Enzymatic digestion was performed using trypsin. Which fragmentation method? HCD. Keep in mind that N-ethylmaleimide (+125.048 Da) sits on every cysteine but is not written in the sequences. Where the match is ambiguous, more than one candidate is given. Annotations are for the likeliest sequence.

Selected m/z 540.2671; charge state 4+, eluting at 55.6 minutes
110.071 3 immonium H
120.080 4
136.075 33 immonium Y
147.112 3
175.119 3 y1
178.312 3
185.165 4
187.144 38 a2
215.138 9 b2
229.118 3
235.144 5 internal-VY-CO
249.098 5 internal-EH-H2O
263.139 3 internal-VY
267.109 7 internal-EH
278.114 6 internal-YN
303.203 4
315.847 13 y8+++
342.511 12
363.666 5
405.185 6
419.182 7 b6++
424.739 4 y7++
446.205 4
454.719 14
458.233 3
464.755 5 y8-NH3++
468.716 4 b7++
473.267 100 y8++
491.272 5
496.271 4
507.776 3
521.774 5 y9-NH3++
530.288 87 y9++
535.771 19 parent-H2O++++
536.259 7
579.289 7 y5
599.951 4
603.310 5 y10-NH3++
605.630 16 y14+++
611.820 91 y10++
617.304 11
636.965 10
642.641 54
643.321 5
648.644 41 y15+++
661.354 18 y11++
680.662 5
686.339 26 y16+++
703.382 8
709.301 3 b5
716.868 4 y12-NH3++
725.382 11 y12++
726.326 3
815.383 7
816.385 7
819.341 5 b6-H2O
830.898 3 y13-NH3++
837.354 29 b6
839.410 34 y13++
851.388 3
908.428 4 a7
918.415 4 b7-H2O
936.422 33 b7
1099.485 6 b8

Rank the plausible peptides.
1) TLEHCQVYNPLRPYGSR (prob. 99%)

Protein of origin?
Methylenetetrahydrofolate dehydrogenase (Rt10032_c19g6199, A0A511KP84, Rhodotorula toruloides), residues 214 to 230 (not unique: other genes encoding it, 2).

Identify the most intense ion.
Ion y8++ is the peak at m/z 473.267: the last 8 residues (PLRPYGSR), charge 2+.

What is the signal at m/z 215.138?
The signal at m/z 215.138 corresponds to b2, namely the first 2 residues (TL), charge 1+.

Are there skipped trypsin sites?
Zero missed sites.